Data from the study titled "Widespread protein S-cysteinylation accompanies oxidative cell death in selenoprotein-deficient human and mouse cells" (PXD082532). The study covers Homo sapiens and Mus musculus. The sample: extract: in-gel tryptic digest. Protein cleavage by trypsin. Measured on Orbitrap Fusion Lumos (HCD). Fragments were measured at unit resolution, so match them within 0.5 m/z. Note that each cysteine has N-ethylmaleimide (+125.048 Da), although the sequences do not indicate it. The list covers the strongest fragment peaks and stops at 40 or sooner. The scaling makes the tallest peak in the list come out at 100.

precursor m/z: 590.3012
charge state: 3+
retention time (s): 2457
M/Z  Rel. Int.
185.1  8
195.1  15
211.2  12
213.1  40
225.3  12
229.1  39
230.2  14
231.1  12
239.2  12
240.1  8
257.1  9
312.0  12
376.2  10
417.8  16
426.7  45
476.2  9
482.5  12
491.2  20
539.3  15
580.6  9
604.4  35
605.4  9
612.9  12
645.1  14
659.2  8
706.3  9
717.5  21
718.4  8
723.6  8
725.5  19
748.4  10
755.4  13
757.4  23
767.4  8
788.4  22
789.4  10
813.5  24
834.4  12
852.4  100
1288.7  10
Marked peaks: y3 +QTK at 376.2, y4 +D at 491.2, y5 +L at 604.4, y6 +L at 717.5, y7 +A at 788.4, y11 at 1288.7, y11++ at 645.1, y12+++ +H at 476.2, y14++ +LS at 813.5, b2 +[Acetyl]-TL at 257.1, b6 at 706.3, b7 +Q at 834.4, b7++ at 417.8, b2-H2O at 239.2, b8-H2O++ at 482.5, a2 at 229.1, y5 iso1 at 605.4, y6 iso1 at 718.4, y7 iso1 at 789.4
Possible peptides: {"[Acetyl]-TLSHPQQM[Oxidation]ALLDQTK": 0.85}
Explained intensity: 43% | Bond coverage: 11 of 14 | Neutral mass: 1767.882 Da | Order not shown by the fragments: P5-Q6, Q13-K15